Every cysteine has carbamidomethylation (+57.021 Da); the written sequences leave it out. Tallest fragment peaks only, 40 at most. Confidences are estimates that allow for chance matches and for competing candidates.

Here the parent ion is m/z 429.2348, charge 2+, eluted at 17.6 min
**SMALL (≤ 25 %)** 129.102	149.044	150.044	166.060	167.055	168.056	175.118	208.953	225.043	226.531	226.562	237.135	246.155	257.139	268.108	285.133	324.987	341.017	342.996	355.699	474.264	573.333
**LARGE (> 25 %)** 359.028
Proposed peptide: FHVVEAR, highly likely
Calculated monoisotopic mass: 856.4555 Da; Error: -0.6 ppm; Intensity explained: 10%; Backbone bonds with an ion: 5 of 6; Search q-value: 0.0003
Fragment matches: y1+ at 175.118, y2+ at 246.155, y4+ at 474.264, y5+ at 573.333, y6++ at 355.699, b2+ at 285.133, a2+ at 257.139

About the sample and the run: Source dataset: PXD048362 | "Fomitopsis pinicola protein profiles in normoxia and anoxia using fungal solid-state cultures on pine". The material is from Fomitopsis pinicola. The sample was digested using trypsin. Measurements were performed with Orbitrap Exploris 480 as the instrument.